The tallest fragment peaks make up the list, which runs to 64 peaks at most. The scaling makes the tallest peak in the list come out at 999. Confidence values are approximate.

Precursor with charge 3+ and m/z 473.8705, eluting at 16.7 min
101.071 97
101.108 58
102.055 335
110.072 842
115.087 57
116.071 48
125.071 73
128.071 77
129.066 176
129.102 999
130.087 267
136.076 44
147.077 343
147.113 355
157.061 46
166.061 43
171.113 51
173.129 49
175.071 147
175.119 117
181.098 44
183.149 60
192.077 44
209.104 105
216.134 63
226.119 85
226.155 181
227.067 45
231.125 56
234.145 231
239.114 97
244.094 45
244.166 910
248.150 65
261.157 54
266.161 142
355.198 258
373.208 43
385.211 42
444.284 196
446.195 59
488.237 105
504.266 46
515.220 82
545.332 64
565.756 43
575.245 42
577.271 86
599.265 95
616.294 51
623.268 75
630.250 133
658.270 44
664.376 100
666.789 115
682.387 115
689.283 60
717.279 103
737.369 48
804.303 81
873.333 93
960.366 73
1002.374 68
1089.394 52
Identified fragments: y1 +K (147.113), y2 +P (244.166), y3 +E (373.208), y4 +D (488.237), y5 +Q (616.294), y9^2+ (565.756), y10^2+ +D (623.268), y11^2+ +S (666.789), b2 +SS (175.071), b4 +DR (446.195), b5 +E (575.245), b6 +N (689.283), b7 +D (804.303), y1-18 (129.102), y1-17 (130.087), y2-18 (226.155), y3-18 (355.198), y5-17 (599.265), y11-17^2+ (658.270), b2-18 (157.061), a2 (147.077), internal-DREN (515.220), immonium Q (101.071), immonium K (101.108), immonium E (102.055)
Proposed sequence: SSDRENDQDEPK
Probability: 0.99
Chemical formula: C54H86N18O27
Theoretical neutral mass: 1418.5910 Da
Precursor mass error: -0.9 ppm
Matched intensity: 55%
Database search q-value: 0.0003
Taxon: Saccharomyces cerevisiae
Precursor neutral mass: 1418.590 Da
Residues whose order the peaks leave open: none

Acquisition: Species of origin: Saccharomyces cerevisiae. Experimental condition: material: purified Dot1p protein (gel band). Enzyme: trypsin. Which instrument? Q Exactive HF.